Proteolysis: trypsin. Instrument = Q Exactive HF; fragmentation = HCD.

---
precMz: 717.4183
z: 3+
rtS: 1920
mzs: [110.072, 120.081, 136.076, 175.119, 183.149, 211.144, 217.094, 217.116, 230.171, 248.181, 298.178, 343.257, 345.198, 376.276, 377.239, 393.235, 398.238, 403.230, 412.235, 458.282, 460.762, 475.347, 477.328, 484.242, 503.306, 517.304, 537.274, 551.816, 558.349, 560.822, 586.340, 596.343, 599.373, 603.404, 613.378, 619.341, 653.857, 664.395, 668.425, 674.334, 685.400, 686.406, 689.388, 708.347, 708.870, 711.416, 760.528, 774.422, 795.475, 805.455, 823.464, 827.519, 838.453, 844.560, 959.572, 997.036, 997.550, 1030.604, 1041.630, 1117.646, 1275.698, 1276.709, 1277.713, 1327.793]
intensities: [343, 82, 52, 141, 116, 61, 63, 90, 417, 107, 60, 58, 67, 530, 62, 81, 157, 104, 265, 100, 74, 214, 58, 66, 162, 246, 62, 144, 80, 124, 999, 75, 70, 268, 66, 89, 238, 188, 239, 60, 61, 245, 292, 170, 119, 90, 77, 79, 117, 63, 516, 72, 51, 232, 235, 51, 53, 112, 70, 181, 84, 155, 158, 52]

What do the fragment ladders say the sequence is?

The precursor m/z of 717.4183 at charge 3+ translates to a neutral mass of 2149.233 Da.

Starting from water plus a proton (19.018), the y series reads from the C-terminus:
y1 376.276: +357.258 = K(+229.16)
y2 475.347: +99.071 = V
y3 603.404: +128.057 = Q
y5 844.560: +241.156 = perhaps L/I + Q (order unknown)
y6 959.572: +115.012 = perhaps D
y7 1030.604: +71.032 = A
y8 1117.646: +87.042 = S
y10 1327.793: +210.147 = perhaps L/I + P (order unknown)
From the final y ion to the full peptide (MH+): 822.45 = a gap, not read here

From a start of one proton (1.007), the b ions read from the N-terminal end:
b1 343.257: +342.250 = L/I with the terminal +229.16
b3 599.373: +256.116 = perhaps Q + Q
b4 686.406: +87.033 = S
b5 823.464: +137.058 = H

Partial sequence: [TMT6plex]-L[256.116]SH[210.147]SA[115.012][241.156]QVK[TMT6plex]. Each L may be isoleucine.

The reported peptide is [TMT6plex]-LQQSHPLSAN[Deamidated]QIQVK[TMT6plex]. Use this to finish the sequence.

- QQ: calculated 256.117, observed 256.116
- PL: calculated 210.137, observed 210.147
- N[Deamidated]: calculated 115.027, observed 115.012
- QI: calculated 241.143, observed 241.156
Peptide mass: 2149.226 Da (calculated).

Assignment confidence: near certain, 99%
Peak identities: 110.072 is immonium H; 183.149 is int. PL-CO; 211.144 is int. PL; 230.171 is cleaved tag; 298.178 is int. PLS; 343.257 is b1; 376.276 is y1; 403.230 is b5-H2O++; 412.235 is b5++; 460.762 is b6++; 475.347 is y2; 484.242 is int. PLSAN[Deamidated]; 517.304 is b7++; 551.816 is b8-H2O++; 560.822 is b8++; 596.343 is b9++; 599.373 is b3; 603.404 is y3; 653.857 is b10++; 664.395 is y10++; 686.406 is b4; 708.870 is b11-H2O++; 711.416 is precursor-H2O+++; 774.422 is b12++; 795.475 is a5; 805.455 is b5-H2O; 823.464 is b5; 827.519 is y5-NH3; 838.453 is b13++; 844.560 is y5; 959.572 is y6; 1030.604 is y7; 1117.646 is y8; 1327.793 is y10